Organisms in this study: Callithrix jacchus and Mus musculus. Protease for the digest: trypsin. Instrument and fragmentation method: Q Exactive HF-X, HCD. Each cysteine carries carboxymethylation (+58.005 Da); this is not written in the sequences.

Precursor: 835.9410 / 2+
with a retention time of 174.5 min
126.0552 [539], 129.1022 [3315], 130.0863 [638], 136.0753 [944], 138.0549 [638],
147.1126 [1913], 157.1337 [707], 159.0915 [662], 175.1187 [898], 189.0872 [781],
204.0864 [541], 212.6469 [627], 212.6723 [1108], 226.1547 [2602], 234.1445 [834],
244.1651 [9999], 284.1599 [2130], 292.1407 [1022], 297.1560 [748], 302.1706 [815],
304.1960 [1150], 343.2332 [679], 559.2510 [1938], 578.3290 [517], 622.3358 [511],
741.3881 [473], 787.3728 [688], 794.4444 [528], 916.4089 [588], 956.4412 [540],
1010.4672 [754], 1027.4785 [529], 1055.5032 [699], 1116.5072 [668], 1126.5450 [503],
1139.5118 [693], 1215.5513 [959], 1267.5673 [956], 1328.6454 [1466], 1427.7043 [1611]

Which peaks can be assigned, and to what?
y1 +K	147.1126
y2 +P	244.1651
y3 +V	343.2332
b2 +ST	189.0872
b3 +L	302.1706
b11	1215.5513
b12 +L	1328.6454
b13 +V	1427.7043
y1-H2O	129.1022
y1-NH3	130.0863
y2-H2O	226.1547
b3-H2O	284.1599
imm. Y	136.0753

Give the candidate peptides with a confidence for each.
STLAGEQYHEVLVPK (0.99)